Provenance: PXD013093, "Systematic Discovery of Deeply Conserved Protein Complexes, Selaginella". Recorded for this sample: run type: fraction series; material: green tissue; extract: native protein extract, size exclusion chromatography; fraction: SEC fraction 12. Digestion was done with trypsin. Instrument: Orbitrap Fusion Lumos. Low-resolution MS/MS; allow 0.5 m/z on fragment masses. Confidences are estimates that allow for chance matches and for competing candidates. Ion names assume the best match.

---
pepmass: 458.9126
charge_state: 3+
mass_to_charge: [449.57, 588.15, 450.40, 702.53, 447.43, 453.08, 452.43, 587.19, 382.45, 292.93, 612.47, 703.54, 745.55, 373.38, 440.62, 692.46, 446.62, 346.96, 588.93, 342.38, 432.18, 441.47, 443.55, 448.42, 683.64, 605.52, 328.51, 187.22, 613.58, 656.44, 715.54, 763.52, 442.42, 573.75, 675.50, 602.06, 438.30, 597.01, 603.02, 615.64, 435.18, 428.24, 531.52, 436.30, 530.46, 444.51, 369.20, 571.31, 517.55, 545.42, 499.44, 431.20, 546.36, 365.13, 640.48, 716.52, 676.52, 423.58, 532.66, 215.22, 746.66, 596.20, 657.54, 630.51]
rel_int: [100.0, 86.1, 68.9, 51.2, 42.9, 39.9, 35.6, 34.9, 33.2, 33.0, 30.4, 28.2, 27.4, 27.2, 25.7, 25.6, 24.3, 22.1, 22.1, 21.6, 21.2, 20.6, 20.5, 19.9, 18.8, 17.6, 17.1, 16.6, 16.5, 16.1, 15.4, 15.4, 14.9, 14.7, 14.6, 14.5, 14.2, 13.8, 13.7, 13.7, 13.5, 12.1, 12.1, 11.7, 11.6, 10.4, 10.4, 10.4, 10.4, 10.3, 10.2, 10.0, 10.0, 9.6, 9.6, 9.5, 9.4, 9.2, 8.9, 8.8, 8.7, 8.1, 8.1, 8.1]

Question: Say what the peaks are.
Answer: 605.52 -> y5+, 692.46 -> y6+, 346.96 -> y6++, 763.52 -> y7+, 382.45 -> y7++, 596.20 -> y11++, 428.24 -> b4+, 499.44 -> b5+, 612.47 -> b6+, 683.64 -> b7+, 342.38 -> b7++, 443.55 -> b9++, 453.08 -> precursor-H2O+++

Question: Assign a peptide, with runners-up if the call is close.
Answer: ALKDAIASDNTQK - 98%

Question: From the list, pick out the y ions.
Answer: y5, y6, y7 and y11.

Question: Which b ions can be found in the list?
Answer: b4, b5, b6, b7 and b9.

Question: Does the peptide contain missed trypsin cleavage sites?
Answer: After K3; 1 in total.

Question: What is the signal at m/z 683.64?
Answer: The peak at m/z 683.64 is b7+: the first 7 residues (ALKDAIA), charge 1+.